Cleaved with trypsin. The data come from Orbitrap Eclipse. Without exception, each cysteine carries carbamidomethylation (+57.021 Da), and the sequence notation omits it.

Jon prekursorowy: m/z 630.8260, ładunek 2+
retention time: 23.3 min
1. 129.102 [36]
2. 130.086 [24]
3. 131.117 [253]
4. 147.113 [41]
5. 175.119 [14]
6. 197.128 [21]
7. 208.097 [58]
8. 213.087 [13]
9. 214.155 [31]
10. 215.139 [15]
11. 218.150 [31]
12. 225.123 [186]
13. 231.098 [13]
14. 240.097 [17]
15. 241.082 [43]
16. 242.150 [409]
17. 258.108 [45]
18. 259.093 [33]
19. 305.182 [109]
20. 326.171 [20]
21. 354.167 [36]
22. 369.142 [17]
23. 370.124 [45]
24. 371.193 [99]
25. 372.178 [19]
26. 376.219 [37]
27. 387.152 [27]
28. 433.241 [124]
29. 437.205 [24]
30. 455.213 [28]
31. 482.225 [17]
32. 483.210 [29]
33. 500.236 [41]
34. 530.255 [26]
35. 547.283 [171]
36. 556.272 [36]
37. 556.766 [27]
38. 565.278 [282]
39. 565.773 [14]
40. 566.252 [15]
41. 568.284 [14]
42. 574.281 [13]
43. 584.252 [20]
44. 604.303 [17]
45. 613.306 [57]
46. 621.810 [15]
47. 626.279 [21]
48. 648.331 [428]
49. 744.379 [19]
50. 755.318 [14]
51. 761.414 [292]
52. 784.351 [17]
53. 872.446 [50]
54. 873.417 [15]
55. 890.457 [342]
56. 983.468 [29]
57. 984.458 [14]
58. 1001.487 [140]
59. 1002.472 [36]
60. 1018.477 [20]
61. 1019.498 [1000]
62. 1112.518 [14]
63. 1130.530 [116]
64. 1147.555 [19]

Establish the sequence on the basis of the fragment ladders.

The uncharged mass of the precursor at m/z 630.8260 (2+) is 1259.637 Da.

y series, C-terminal residue first, counted from water plus a proton (19.018):
y1 147.113: +128.095 = K
y2 218.150: +71.037 = A
y3 305.182: +87.032 = S
y4 376.219: +71.037 = A
y5 433.241: +57.022 = G
y6 547.283: +114.042 = N
y7 648.331: +101.048 = T
y8 761.414: +113.083 = L/I
y9 890.457: +129.043 = E
y10 1019.498: +129.041 = E
y11 1147.555: +128.057 = Q
Subtracting the last y ion from MH+: 113.09 = L/I

b ladder as read from the N-terminus, with a proton (1.007) as the base:
b2 242.150: +241.143 = maybe L/I + Q; order not shown
b3 371.193: +129.043 = E
b4 500.236: +129.043 = E

Matched to LQEELTNGASAK, 1259.636 Da calc. The ladders do not distinguish L from I.

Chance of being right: 99%
Peak assignments:
129.102  y1-H2O
130.086  y1-NH3
147.113  y1
197.128  internal LT-H2O
214.155  a2
215.139  internal LT
218.150  y2
225.123  b2-NH3
231.098  internal EE-CO
240.097  internal QE-H2O
241.082  internal EE-H2O
242.150  b2
258.108  internal QE
259.093  internal EE
305.182  y3
354.167  b3-NH3
369.142  internal QEE-H2O
371.193  b3
372.178  internal EEL
376.219  y4
387.152  internal QEE
433.241  y5
482.225  b4-H2O
483.210  b4-NH3
500.236  b4
530.255  y6-NH3
547.283  y6
565.278  y11-H2O(2+)
565.773  y11-NH3(2+)
574.281  y11(2+)
648.331  y7
761.414  y8
872.446  y9-H2O
890.457  y9
1001.487  y10-H2O
1002.472  y10-NH3
1019.498  y10
1130.530  y11-NH3
1147.555  y11